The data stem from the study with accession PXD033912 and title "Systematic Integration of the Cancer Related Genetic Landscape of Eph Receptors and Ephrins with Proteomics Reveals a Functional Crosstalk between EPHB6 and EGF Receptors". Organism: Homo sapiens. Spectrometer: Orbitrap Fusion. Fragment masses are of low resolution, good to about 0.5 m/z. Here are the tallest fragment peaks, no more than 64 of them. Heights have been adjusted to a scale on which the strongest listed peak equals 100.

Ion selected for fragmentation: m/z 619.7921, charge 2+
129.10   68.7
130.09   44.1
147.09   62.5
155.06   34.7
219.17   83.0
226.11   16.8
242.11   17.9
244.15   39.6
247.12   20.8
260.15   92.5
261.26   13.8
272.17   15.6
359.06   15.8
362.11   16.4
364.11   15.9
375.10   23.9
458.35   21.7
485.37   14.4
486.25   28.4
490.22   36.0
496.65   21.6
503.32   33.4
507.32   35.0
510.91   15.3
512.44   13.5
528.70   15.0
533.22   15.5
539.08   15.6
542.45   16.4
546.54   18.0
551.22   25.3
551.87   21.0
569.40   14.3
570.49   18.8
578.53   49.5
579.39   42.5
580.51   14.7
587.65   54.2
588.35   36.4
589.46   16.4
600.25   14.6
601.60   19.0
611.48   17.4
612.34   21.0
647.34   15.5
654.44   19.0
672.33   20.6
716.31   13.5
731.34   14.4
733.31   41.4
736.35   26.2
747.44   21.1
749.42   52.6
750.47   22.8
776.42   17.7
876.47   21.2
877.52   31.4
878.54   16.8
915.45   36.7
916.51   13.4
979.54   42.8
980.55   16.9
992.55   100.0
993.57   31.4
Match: M(ox)VDKMDQDLK (confident)
Modifications: oxidation on M1
Elemental formula: C50H87N13O19S2
Calculated monoisotopic mass: 1237.5683 Da
Error: +1.1 ppm
Bonds covered: 7 of 9
Protein match: Synaptosomal-associated protein 29 (SNAP29, O95721)
Protein's organism: Homo sapiens
Neutral mass: 1237.570 Da
Ion assignments: y8 (992.55), y2 (260.15), a2 (219.17), y1-H2O (129.10), y1 (147.09), y6 (749.42), b8 (979.54), b4 (490.22), y4 (503.32), y7 (877.52), y8+i (993.57), b6 (736.35), y6+i (750.47), b2 (247.12), y9²⁺ (546.54), b8+i (980.55), y7+i (878.54), b3 (362.11), y6-H2O (731.34)